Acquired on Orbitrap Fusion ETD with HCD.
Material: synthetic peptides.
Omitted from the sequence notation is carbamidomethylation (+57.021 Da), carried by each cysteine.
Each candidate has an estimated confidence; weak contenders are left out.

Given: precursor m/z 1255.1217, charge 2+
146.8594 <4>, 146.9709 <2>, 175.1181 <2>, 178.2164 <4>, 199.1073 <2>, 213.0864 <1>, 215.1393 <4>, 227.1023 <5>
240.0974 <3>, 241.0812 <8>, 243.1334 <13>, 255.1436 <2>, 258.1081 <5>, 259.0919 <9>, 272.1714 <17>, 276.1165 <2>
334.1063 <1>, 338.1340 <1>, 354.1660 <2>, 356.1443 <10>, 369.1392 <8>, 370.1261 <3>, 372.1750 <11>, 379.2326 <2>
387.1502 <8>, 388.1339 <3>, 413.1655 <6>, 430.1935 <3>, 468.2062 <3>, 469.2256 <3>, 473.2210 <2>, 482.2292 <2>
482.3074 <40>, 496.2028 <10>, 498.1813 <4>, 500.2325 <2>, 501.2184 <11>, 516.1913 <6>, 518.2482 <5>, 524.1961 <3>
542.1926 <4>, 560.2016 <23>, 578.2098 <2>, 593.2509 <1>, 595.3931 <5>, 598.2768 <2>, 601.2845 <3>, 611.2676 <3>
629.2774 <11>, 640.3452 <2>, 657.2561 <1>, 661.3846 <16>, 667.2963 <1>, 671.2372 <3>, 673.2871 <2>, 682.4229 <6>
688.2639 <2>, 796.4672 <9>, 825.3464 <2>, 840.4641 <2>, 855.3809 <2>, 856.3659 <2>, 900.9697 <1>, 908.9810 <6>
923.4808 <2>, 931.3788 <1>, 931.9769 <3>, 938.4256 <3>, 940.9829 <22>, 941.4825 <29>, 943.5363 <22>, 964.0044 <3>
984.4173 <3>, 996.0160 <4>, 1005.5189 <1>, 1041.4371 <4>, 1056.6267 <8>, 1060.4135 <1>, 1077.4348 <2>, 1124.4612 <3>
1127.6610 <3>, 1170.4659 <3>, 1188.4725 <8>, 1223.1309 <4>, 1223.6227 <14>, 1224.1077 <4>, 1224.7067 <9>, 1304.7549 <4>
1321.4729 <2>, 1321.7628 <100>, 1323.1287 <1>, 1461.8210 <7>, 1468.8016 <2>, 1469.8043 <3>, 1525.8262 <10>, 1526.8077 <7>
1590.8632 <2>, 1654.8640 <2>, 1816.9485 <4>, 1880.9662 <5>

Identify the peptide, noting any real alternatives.
IEEEQPEEGM[+15.9949]PPAIFNSLPLPR
Match confidence: secure

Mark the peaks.
m/z 175.1181: y1
m/z 199.1073: int. PE-28
m/z 215.1393: a2
m/z 227.1023: int. PE
m/z 240.0974: int. EQ-18
m/z 241.0812: int. EE-18
m/z 243.1334: b2
m/z 255.1436: y2-17
m/z 258.1081: int. EQ
m/z 259.0919: int. EE
m/z 272.1714: y2
m/z 334.1063: int. EGM[+15.9949]
m/z 338.1340: int. PEE-18
m/z 354.1660: b3-18
m/z 356.1443: int. PEE
m/z 369.1392: int. EEQ-18
m/z 370.1261: int. EEE-18
m/z 372.1750: b3
m/z 379.2326: int. PPAI
m/z 387.1502: int. EEQ
m/z 388.1339: int. EEE
m/z 413.1655: int. PEEG
m/z 473.2210: a4
m/z 482.3074: y4
m/z 501.2184: b4
m/z 516.1913: int. EEEQ
m/z 560.2016: int. PEEGM[+15.9949]
m/z 595.3931: y5
m/z 601.2845: a5
m/z 611.2676: b5-18
m/z 629.2774: b5
m/z 640.3452: int. PPAIFN
m/z 657.2561: int. PEEGM[+15.9949]P
m/z 661.3846: y12^2+
m/z 682.4229: y6
m/z 796.4672: y7
m/z 855.3809: b7
m/z 908.9810: y17-64^2+
m/z 931.9769: y17-18^2+
m/z 940.9829: y17^2+
m/z 941.4825: y17^2+ 13C
m/z 943.5363: y8
m/z 984.4173: b8
m/z 996.0160: y18-18^2+
m/z 1041.4371: b9
m/z 1056.6267: y9
m/z 1124.4612: b10-64
m/z 1127.6610: y10
m/z 1170.4659: b10-18
m/z 1188.4725: b10
m/z 1223.1309: prec-64^2+
m/z 1224.7067: y11
m/z 1321.7628: y12
m/z 1461.8210: y14-64
m/z 1468.8016: y13
m/z 1469.8043: y13 13C
m/z 1525.8262: y14
m/z 1526.8077: y14 13C
m/z 1590.8632: y15-64
m/z 1654.8640: y15
m/z 1816.9485: y17-64
m/z 1880.9662: y17

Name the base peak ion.
The m/z 1321.7628 peak is y12, meaning the last 12 residues (PPAIFNSLPLPR), charge 1+.